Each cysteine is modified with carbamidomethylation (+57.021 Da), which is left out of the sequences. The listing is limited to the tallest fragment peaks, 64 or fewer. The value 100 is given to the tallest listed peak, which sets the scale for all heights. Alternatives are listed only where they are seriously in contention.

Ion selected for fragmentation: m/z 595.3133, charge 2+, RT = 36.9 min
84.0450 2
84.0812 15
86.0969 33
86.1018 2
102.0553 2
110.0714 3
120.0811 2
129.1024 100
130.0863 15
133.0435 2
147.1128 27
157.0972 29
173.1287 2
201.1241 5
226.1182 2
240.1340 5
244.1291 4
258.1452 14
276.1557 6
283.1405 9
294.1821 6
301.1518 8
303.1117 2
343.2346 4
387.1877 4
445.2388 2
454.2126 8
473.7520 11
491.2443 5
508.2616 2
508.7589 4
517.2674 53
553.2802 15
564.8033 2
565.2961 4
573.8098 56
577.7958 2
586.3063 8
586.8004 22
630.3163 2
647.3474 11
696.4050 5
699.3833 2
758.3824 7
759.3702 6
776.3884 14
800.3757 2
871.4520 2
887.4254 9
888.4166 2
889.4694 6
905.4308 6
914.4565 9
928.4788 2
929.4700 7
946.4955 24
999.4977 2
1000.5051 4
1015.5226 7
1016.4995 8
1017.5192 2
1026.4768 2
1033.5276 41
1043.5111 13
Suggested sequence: (+43.01)-ISGLERSQEK [0.99]
Modifications: carbamylation on the N-terminus
Elemental formula: C48H84N16O19
Monoisotopic mass: 1188.6099 Da
Mass error: +1.8 ppm
Source protein: Autism susceptibility gene 2 protein (AUTS2, Q8WXX7)
Observed mass: 1188.612 Da
Annotated peaks: 84.05 imm E-18, 84.08 imm K-17, 86.10 imm L/I, 102.06 imm E, 129.10 a1, 130.09 y1-17, 147.11 y1, 157.10 b1, 226.12 b2-18, 244.13 b2, 258.15 y2-18, 276.16 y2, 283.14 b3-18, 301.15 b3, 387.19 y3-17, 445.24 y7(2+), 473.75 y8(2+), 491.24 y4, 508.26 y9-18(2+), 508.76 y9-17(2+), 517.27 y9(2+), 586.31 prec-18(2+), 586.80 prec-17(2+), 630.32 y5-17, 647.35 y5, 699.38 b6, 758.38 y6-18, 759.37 y6-17, 776.39 y6, 889.47 y7, 928.48 y8-18, 929.47 y8-17, 946.50 y8, 1015.52 y9-18, 1016.50 y9-17, 1026.48 b9-17, 1033.53 y9, 1043.51 b9

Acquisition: Sample source (organism): Homo sapiens. Protease: trypsin. For these spectra the fragmentation method was HCD.